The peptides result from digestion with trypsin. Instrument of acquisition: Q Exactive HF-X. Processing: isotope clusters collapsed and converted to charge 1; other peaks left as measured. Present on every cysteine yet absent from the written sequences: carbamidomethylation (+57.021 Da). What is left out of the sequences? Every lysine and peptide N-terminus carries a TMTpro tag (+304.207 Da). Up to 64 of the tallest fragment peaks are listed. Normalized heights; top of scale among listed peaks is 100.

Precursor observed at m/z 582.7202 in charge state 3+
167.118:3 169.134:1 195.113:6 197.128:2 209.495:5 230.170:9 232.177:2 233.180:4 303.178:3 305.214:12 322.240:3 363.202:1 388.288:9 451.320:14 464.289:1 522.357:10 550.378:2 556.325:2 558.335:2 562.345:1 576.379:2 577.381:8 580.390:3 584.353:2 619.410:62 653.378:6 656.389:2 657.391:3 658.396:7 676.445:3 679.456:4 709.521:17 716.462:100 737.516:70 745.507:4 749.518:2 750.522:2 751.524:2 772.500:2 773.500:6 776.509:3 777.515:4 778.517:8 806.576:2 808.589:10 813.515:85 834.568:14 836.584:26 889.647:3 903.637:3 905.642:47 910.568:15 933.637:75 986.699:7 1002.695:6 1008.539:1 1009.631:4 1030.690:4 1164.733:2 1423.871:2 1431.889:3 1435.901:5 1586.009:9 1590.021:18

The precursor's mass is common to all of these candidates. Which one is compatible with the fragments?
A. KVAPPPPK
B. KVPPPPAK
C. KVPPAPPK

It is B, KVPPPPAK. b and y ion matches: 5 for A, 11 for B and 9 for C.

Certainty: secure, 98%
Explained peaks:
m/z 716.46: y4
m/z 813.52: y5
m/z 933.64: b3
m/z 737.52: b1
m/z 619.41: y3
m/z 905.64: a3
m/z 836.58: b2
m/z 709.52: a1
m/z 910.57: y6
m/z 451.32: y1
m/z 305.21: intact tag
m/z 808.59: a2
m/z 522.36: y2
m/z 1002.70: a4
m/z 195.11: int. PP
m/z 1009.63: y7
m/z 1030.69: b4
m/z 167.12: int. PP-CO
m/z 197.13: int. VP
m/z 363.20: int. PPPA
m/z 169.13: int. VP-CO